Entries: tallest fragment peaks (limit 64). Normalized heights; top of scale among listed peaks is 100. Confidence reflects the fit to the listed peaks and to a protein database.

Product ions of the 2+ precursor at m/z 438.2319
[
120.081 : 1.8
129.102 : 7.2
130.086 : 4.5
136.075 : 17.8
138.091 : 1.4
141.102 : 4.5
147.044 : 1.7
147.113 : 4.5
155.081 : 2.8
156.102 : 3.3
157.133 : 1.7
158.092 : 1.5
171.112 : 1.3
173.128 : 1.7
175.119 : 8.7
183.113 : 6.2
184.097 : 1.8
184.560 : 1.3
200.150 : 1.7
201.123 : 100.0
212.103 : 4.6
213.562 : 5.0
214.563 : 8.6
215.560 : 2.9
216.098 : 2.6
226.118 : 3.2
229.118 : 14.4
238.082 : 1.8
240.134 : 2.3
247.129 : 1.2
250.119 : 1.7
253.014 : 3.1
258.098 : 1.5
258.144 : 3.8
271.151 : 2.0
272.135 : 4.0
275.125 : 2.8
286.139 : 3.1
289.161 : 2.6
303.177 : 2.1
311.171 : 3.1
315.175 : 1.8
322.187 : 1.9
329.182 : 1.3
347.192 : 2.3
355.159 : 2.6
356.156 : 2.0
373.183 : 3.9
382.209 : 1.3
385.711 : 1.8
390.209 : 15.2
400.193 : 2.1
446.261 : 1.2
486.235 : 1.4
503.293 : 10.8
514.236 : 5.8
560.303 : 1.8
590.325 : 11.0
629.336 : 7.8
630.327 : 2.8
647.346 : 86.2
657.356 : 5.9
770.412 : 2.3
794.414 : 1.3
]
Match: DLGSISQR
Match confidence: 99%
Formula: C35H62N12O14
Calculated mass: 874.4508 Da
Mass error: -1.8 ppm
Matched intensity: 66%
Source protein: EF-hand domain-containing protein (AXG93_4620s1440, A0A176VWZ9)
Position in protein: 219-226
Observed mass: 874.449 Da
Ion assignments: y1 = 175.119, y2 = 303.177, y3 = 390.209, y4 = 503.293, y5 = 590.325, y6 = 647.346, b2 = 229.118, b3 = 286.139, y1-NH3 = 158.092, y3-NH3 = 373.183, y6-H2O = 629.336, y6-H2O^2 = 315.175, b4-H2O = 355.159, a2 = 201.123, a3 = 258.144, int(LG) = 171.112, int(SQ) = 216.098, int(ISQ-H2O) = 311.171, int(ISQ) = 329.182

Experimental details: Species sampled: Marchantia polymorpha. The peptides come from proteins digested with trypsin. Precursors were fragmented using HCD; instrument: Orbitrap Exploris 480.